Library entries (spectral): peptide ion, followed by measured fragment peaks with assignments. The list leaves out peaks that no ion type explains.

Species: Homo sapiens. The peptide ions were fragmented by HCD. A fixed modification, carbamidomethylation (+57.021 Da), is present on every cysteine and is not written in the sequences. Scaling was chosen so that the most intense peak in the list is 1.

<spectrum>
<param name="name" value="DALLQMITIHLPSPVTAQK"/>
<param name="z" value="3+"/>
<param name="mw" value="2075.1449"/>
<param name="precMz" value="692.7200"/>
<moz>129.102 130.086 147.112 159.076 169.133 173.128 183.148 187.071 197.128 201.123 211.144 223.154 242.149 251.149 258.144 272.160 300.154 352.197 373.189 413.238 447.257 465.279 539.305 643.381 702.909 768.437 823.453 823.949 827.459 832.463 889.004 940.545 1077.601</moz>
<intensity>0.29 0.13 0.21 0.21 0.10 0.09 0.12 0.43 0.12 0.10 0.09 0.10 0.22 0.18 0.11 0.10 0.64 0.10 0.14 0.10 0.15 0.12 0.11 0.22 0.08 0.18 0.11 0.20 1.00 0.14 0.18 0.30 0.38</intensity>
<label>"y1-18" "y1-17" "y1" "a2" "internal PV-28" "internal VT-28" "internal LP-28" "b2" "internal PV" "internal VT" "internal LP" "internal IH-28" "internal LQ" "internal IH" "y2-17" "a3" "b3" "internal TIH" "internal LQM" "b4" "y4" "internal ITIH" "y10^2" "y6" "y13^2" "y14^2" "y15-18^2" "y15-17^2" "y8" "y15^2" "y16^2" "y9" "y10"</label>
</spectrum>
Probability correct: 0.99

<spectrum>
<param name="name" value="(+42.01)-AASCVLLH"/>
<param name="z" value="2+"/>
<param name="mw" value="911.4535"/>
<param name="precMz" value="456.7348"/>
<moz>110.071 114.055 131.081 133.043 156.076 159.076 185.092 213.160 232.111 244.128 248.069 251.150 254.113 260.105 269.160 272.122 321.175 347.137 364.690 373.190 382.244 391.203 460.222 481.312 641.343 710.363 728.373 799.416</moz>
<intensity>0.31 0.20 0.18 0.15 1.00 0.12 0.39 0.03 0.10 0.03 0.15 0.07 0.05 0.16 0.37 0.05 0.15 0.20 0.11 0.16 0.27 0.08 0.12 0.34 0.28 0.05 0.25 0.13</intensity>
<label>"Imm-H" "b1" "internal AS-28" "Imm-C(cam)" "y1" "internal AS" "b2" "internal VL" "internal CV-28" "a3" "internal SC" "y2-18" "b3-18" "internal CV" "y2" "b3" "y5^2" "internal SCV" "y6^2" "internal CVL" "y3" "y7-18^2" "internal SCVL" "y4" "y5" "y6-18" "y6" "y7"</label>
</spectrum>
Probability correct: 0.99

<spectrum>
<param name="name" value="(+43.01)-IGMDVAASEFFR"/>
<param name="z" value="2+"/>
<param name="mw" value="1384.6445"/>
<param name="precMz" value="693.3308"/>
<moz>120.081 129.102 157.097 158.092 171.113 175.119 214.118 247.075 286.140 304.096 305.161 322.188 345.158 417.180 452.228 460.185 469.255 559.255 598.299 667.323 685.331 756.365 809.397 827.405 926.473 1041.499 1229.564</moz>
<intensity>0.14 0.61 0.39 0.04 0.12 0.29 0.48 0.10 0.06 0.25 0.11 0.06 0.08 0.30 0.09 0.22 0.19 0.05 0.07 0.06 0.37 0.53 0.06 1.00 0.38 0.49 0.50</intensity>
<label>"Imm-F" "a1" "b1" "y1-17" "internal VA" "y1" "b2" "internal MD" "internal DVA" "internal GMD" "y2-17" "y2" "b3" "internal MDVA" "y3-17" "b4" "y3" "b5" "y4" "y5-18" "y5" "y6" "y7-18" "y7" "y8" "y9" "y11"</label>
</spectrum>
Probability correct: 0.99